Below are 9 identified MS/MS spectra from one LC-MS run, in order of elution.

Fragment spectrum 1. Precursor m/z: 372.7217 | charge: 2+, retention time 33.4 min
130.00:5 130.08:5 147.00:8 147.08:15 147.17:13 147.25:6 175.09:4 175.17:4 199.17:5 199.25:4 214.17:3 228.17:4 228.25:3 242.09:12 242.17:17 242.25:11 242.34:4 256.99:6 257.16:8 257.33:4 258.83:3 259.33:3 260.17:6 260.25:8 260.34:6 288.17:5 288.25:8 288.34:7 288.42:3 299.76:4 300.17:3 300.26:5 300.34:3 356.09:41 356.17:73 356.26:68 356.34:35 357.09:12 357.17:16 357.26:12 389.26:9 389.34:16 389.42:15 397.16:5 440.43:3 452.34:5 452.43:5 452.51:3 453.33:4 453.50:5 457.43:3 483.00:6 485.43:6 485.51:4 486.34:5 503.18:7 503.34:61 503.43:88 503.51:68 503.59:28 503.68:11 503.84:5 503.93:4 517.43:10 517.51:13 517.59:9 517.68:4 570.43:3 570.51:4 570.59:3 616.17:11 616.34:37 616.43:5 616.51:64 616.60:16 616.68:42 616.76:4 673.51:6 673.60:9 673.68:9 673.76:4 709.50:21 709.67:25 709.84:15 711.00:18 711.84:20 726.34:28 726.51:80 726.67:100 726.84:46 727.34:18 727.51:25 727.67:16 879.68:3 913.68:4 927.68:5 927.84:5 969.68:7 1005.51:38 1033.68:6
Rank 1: AGINTLR
Confidence: 0.90
Close rivals: none
Chemical formula: C31H57N11O10 | Explained intensity: 19% | Precursor neutral mass: 743.429 Da
Ions assigned:
- 503.43: y4
- 356.17: b4
- 616.51: y5
- 242.17: b3
- 389.34: y3
- 673.68: y6
- 288.25: y2
- 485.43: y4-H2O
- 570.51: b6
- 175.09: y1
- 457.43: b5
- 214.17: a3
- 440.43: b5-NH3

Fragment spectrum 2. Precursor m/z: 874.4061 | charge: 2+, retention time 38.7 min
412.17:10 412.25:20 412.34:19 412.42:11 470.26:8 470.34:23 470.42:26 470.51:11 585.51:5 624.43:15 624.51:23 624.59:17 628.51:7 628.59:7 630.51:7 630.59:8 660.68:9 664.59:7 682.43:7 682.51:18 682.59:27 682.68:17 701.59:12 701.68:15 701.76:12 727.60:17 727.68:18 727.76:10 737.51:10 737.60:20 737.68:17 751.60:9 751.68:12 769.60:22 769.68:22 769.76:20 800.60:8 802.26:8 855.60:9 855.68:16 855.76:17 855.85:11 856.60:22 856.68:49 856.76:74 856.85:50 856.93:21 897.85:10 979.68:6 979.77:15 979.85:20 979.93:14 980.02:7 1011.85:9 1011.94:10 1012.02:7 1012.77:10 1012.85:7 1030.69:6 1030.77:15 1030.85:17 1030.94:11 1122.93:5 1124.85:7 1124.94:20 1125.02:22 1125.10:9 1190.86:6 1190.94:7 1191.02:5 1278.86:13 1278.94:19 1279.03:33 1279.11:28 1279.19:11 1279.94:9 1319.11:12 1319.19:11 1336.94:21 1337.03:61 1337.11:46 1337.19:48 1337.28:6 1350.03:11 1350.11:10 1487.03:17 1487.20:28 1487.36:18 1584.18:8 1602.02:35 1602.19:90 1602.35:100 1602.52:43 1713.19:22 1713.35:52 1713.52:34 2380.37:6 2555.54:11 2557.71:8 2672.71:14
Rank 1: [-17.0265]-QYHPDLNKSPDAHDK
Confidence: 0.90
Close rivals: none
Chemical formula: C76H110N22O26 | Explained intensity: 23% | Precursor neutral mass: 1746.798 Da
Ions assigned:
- 1602.19: b14
- 1337.03: y12
- 1279.03: b11
- 682.59: y6
- 470.42: y4
- 624.51: b5
- 1125.02: y10
- 769.60: y7
- 412.25: b3
- 979.85: b8
- 737.60: b6
- 1487.03: b13
- 751.68: y7-H2O
- 1350.03: b12
- 897.85: y8
- 1011.94: y9
- 664.59: y6-H2O
- 585.51: y5

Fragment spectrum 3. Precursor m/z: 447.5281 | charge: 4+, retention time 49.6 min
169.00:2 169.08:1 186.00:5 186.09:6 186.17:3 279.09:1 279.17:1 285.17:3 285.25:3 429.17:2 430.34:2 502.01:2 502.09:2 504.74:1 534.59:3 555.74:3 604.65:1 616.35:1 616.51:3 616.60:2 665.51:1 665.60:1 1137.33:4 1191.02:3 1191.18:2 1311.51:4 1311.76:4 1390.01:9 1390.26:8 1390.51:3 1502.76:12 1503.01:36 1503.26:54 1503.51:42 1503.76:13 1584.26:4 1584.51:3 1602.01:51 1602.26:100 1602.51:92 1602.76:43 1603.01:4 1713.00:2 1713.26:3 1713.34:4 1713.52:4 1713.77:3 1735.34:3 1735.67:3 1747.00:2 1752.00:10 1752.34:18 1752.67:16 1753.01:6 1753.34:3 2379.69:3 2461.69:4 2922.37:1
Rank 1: GQVLAKPGTIKPHTVLK
Confidence: 0.85
Close rivals: none
Chemical formula: C82H143N23O21 | Explained intensity: 28% | Precursor neutral mass: 1786.083 Da
Ions assigned:
- 1602.26: y15
- 1503.26: y14
- 1390.01: y13
- 186.09: b2
- 285.17: b3
- 502.09: y14+++

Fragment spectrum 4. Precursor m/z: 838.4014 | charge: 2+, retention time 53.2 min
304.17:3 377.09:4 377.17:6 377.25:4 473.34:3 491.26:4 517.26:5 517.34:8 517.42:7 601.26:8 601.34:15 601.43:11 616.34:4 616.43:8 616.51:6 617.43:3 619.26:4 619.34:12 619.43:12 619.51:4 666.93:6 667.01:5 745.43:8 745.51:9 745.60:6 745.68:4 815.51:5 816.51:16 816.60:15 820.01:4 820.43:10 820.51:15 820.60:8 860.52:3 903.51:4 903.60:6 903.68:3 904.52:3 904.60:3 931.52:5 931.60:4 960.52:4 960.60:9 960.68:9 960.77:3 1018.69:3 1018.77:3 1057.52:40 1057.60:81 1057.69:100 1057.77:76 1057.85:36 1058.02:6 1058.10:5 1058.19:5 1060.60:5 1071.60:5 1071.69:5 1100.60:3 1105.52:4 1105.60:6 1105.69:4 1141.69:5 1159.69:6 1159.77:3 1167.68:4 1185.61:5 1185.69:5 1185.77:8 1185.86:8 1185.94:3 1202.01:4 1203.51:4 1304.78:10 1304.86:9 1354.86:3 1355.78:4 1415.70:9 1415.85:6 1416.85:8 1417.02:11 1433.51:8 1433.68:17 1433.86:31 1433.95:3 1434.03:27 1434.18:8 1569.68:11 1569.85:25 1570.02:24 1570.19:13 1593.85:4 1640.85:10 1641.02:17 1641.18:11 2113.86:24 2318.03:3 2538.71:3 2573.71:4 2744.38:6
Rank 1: IETM[+15.9949]QPGSAEVNVER
Confidence: 0.90
Close rivals: none
Chemical formula: C68H114N20O27S | Explained intensity: 27% | Precursor neutral mass: 1674.788 Da
Ions assigned:
- 1057.69: y10
- 1433.86: y13
- 816.51: y7
- 601.34: b5-H2O
- 619.43: b5
- 1415.70: y13-H2O
- 745.51: y6
- 960.60: y9
- 517.34: y4
- 1185.86: y11
- 616.43: y5
- 1159.69: b11
- 666.93: y12++
- 1060.60: b10
- 1141.69: b11-H2O
- 931.52: b9
- 1355.78: b13-NH3
- 1167.68: y11-H2O
- 491.26: b4
- 860.52: b8
- 473.34: b4-H2O
- 903.68: y8
- 304.17: y2
- 1354.86: b13-H2O

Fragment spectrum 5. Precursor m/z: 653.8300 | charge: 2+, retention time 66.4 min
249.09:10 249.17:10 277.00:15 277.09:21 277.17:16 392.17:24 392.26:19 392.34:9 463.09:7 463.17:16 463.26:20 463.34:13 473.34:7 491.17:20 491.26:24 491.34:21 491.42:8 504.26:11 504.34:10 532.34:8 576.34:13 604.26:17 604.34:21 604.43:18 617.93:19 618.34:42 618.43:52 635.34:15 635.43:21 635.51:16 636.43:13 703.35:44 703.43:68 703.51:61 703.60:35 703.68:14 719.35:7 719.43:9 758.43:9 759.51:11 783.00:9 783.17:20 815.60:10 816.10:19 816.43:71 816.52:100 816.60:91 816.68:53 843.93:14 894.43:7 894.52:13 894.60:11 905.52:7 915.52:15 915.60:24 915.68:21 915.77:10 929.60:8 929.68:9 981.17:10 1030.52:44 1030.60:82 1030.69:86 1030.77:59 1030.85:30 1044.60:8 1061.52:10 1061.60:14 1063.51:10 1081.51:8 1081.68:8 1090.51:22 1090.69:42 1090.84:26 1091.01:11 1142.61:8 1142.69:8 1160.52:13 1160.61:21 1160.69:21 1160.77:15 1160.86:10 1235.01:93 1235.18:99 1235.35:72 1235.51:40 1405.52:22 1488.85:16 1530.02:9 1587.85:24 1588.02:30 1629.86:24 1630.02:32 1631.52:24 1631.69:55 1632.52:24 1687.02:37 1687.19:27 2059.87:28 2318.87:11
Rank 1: FEDVLDDQVVK
Confidence: 0.90
Close rivals: none
Chemical formula: C58H91N13O21 | Explained intensity: 18% | Precursor neutral mass: 1305.645 Da
Ions assigned:
- 816.52: y7
- 1030.69: y9
- 703.43: y6
- 915.60: y8
- 392.17: b3
- 491.26: b4
- 604.34: b5
- 1160.61: b10
- 277.09: b2
- 463.26: a4
- 1061.60: b9
- 249.17: a2
- 719.43: b6
- 1142.61: b10-H2O or y10-NH3
- 1044.60: b9-NH3

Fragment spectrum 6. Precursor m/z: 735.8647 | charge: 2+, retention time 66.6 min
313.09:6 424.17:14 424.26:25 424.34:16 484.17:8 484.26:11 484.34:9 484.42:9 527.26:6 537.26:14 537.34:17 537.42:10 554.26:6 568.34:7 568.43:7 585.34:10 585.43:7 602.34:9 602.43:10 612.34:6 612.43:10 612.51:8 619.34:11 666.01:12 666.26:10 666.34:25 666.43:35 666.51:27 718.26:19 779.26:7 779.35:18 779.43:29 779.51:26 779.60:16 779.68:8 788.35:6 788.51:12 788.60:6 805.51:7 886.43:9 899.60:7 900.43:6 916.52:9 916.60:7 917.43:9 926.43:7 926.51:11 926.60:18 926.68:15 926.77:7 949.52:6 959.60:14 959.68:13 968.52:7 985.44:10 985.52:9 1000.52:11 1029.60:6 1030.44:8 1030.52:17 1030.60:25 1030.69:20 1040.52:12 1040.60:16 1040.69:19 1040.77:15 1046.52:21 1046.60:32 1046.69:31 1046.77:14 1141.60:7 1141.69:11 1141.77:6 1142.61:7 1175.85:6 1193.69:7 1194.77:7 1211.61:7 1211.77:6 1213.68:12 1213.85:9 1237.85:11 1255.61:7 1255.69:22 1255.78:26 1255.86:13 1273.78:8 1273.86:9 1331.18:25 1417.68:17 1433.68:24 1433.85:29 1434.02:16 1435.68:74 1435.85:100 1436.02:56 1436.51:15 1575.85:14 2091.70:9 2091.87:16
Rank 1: TNNTNFIEINYK
Confidence: 0.90
Close rivals: none
Chemical formula: C65H99N17O22 | Explained intensity: 18% | Precursor neutral mass: 1469.715 Da
Ions assigned:
- 666.43: y5
- 779.43: y6
- 1255.78: y10
- 1030.60: b9-NH3
- 424.26: y3
- 1040.69: y8
- 926.60: y7
- 537.34: y4
- 788.51: b7-NH3
- 1141.69: y9
- 917.43: b8-NH3
- 916.52: b8-H2O
- 805.51: b7
- 1029.60: b9-H2O
- 313.09: b3-NH3
- 527.26: b5-H2O

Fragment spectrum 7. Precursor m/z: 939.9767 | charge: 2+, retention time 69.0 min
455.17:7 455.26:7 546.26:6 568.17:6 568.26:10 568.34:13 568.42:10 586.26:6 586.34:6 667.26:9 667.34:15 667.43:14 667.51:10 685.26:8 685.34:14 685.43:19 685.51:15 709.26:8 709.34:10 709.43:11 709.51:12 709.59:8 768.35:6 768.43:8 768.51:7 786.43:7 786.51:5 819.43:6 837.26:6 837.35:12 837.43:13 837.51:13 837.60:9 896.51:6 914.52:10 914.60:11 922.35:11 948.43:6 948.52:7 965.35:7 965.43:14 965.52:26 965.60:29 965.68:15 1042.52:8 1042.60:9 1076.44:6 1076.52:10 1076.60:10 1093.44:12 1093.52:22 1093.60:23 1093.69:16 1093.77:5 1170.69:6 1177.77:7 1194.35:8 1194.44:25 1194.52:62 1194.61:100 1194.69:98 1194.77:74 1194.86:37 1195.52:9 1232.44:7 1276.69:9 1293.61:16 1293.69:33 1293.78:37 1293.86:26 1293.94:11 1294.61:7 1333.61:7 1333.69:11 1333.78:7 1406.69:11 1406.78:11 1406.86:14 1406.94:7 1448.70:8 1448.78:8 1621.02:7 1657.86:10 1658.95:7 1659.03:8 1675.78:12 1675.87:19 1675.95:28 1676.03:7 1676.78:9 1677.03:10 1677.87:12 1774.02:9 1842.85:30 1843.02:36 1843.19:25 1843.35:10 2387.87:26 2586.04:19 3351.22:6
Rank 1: EETLLVTQQQYDNIGK
Confidence: 0.99
Close rivals: none
Chemical formula: C81H131N21O30 | Explained intensity: 29% | Precursor neutral mass: 1877.939 Da
Ions assigned:
- 1194.61: y10
- 1293.78: y11
- 965.60: y8
- 1675.95: b14
- 1093.60: y9
- 685.43: b6
- 667.34: b6-H2O
- 1406.86: y12
- 568.34: b5-H2O
- 837.51: y7
- 709.51: y6
- 914.60: b8
- 1333.69: b11
- 1076.52: y9-NH3
- 1657.86: b14-H2O
- 1276.69: y11-NH3
- 1042.60: b9
- 1448.70: b12
- 768.43: b7-H2O
- 1177.77: y10-NH3
- 948.52: y8-NH3
- 786.43: b7
- 455.26: b4-H2O
- 1621.02: y14
- 546.26: y5
- 896.51: b8-H2O
- 586.26: b5
- 1170.69: b10
- 819.43: y7-H2O

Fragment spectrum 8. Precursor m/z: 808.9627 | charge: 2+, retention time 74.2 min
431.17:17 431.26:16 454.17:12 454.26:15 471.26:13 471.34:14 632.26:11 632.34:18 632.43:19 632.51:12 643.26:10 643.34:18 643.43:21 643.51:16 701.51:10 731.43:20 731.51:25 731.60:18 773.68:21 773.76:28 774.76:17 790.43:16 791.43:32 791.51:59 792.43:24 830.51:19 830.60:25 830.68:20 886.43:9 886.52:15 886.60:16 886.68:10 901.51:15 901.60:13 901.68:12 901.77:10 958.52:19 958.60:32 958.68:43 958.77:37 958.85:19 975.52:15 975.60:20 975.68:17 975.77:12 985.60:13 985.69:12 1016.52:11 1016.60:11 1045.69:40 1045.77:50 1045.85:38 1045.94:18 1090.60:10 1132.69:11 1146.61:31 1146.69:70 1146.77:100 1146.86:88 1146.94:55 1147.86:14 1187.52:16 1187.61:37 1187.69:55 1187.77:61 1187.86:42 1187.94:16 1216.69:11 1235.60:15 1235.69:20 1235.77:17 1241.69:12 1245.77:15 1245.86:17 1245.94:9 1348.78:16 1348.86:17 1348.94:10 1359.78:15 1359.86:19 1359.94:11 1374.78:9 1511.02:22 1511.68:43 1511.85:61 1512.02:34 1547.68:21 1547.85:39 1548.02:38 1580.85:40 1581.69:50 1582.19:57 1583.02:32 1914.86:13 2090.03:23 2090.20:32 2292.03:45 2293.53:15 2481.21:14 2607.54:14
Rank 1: TGVNVTSGAVVTTIVAK
Confidence: 0.90
Close rivals: none
Chemical formula: C70H125N19O24 | Explained intensity: 17% | Precursor neutral mass: 1615.911 Da
Ions assigned:
- 1146.77: y12
- 1187.77: b13
- 1045.77: y11
- 958.68: y10
- 830.60: y8
- 731.51: y7
- 632.43: y6
- 1359.86: y14
- 1245.86: y13
- 886.60: b10
- 454.26: b5-NH3
- 901.51: y9
- 471.34: b5
- 985.60: b11

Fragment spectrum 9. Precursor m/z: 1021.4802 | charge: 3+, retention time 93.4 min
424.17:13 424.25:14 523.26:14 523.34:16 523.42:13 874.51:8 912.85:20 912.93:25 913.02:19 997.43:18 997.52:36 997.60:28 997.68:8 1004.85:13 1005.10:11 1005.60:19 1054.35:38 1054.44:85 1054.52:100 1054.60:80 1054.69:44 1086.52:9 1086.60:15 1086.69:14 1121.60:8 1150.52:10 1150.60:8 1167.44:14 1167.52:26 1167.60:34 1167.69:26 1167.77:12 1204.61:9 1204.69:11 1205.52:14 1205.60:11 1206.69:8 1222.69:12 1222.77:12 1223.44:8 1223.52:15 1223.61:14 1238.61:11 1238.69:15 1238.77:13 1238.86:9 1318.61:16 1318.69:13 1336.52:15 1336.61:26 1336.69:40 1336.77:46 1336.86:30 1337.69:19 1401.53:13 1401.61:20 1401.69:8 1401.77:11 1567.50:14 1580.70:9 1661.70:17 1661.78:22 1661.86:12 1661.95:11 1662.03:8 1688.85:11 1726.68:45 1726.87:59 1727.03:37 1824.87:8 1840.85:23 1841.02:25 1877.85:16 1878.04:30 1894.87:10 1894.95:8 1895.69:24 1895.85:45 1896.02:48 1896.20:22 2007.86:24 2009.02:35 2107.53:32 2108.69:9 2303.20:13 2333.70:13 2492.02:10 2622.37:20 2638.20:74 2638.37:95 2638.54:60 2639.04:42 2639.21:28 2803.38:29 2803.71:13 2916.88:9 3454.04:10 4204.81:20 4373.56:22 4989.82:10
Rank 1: AIVTNDFMQTTNPDIYAIGDC[+57.0215]AQVYNK
Confidence: 0.90
Close rivals: none
Chemical formula: C133H204N34O45S2 | Explained intensity: 27% | Precursor neutral mass: 3061.419 Da
Ions assigned:
- 1054.52: y9
- 1726.87: y15
- 1896.02: b17
- 1336.77: b12
- 997.52: y8
- 2009.02: b18
- 1167.60: y10
- 1878.04: b17-H2O
- 1841.02: y16
- 912.93: b16++
- 1661.78: b15
- 1401.61: y12
- 523.34: y4
- 1318.61: b12-H2O
- 1238.69: y11
- 424.25: y3
- 1205.52: b11-NH3
- 1004.85: b18++
- 1222.77: b11
- 1204.69: b11-H2O
- 1150.52: y10-NH3
- 1121.60: b10
- 1824.87: b16
- 874.51: b8-H2O

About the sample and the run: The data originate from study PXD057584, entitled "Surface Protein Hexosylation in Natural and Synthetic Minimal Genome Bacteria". Species in the dataset: Mycoplasmoides genitalium G37 and Mycoplasma mycoides subsp. capri str. GM12. Recorded for this sample: strain: JCVI-Syn3A; material: membrane-enriched cell fraction; genotype: synthetic minimal genome; medium: SP4 medium with 3 mg/mL maltose; time: stationary phase; extract: trypsin/Lys-C digest, C18 cleanup. Protein cleavage by trypsin. The peptides were measured on LTQ Orbitrap Velos Pro. Fragment m/z values are accurate only to about 0.5.